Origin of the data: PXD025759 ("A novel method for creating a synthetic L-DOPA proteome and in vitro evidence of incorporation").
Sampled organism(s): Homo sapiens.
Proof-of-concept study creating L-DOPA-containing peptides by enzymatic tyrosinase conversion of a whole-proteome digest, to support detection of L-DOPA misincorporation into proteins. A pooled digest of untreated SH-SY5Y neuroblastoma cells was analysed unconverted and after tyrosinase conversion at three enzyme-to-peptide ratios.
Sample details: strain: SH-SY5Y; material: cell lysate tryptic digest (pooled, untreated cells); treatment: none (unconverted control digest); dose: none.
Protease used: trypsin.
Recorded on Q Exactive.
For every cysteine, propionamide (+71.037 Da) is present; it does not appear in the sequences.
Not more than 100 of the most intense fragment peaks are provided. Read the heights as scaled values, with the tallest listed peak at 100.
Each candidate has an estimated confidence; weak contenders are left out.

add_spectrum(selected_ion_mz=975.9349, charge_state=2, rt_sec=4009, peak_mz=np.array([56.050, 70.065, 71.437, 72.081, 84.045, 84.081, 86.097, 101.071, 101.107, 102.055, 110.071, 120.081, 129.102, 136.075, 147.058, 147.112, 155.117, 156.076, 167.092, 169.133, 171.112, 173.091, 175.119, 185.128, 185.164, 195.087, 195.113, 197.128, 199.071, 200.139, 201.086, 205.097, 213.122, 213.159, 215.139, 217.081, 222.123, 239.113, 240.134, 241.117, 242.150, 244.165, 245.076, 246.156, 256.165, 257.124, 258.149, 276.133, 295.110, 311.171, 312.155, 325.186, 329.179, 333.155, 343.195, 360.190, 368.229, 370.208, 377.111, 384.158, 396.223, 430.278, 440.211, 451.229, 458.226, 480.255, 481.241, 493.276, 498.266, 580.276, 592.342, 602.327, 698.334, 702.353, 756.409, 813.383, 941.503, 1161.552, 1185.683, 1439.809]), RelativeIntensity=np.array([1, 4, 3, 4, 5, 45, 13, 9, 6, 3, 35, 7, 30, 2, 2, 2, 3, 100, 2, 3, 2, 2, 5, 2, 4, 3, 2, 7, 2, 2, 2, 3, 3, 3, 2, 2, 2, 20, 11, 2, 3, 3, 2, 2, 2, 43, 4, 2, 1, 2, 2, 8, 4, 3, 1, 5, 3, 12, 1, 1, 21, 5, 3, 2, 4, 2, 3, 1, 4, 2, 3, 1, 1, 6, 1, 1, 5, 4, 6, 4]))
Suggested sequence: KEAESCDCLQGFQLTH
Certainty: 99%
Alternative assignments: none close
PTMs: only the fixed ones
Monoisotopic mass: 1949.8611 Da
Mass error: -3.0 ppm
Matched intensity: 71%
Bond coverage: 8 of 15
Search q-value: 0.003
Precursor neutral mass: 1949.855 Da
Cleavage: one end was not made by the enzyme
Order not fixed by the main ion series: K1-E2, S5-Q10, G11-F12
Fragment ions: 84.045: immonium E-H2O, 84.081: immonium K-NH3, 86.097: immonium L/I, 101.071: immonium Q, 101.107: a1, 102.055: immonium E, 110.071: immonium H, 120.081: immonium F, 156.076: y1, 173.091: int EA-CO, 197.128: int LT-H2O, 199.071: int ES-H2O, 201.086: int EA, 205.097: int GF, 215.139: int LT, 217.081: int ES, 239.113: y2-H2O, 240.134: b2-H2O, 241.117: b2-NH3, 242.150: int LQ, 257.124: y2, 258.149: b2, 276.133: int FQ, 311.171: b3-H2O, 312.155: b3-NH3, 325.186: int QLT-H2O, 329.179: b3, 333.155: int QGF, 343.195: int QLT, 370.208: y3, 377.111: int SCD, 440.211: b4-H2O, 458.226: b4, 480.255: y4-H2O, 481.241: y4-NH3, 498.266: y4, 702.353: y6, 813.383: y7-NH3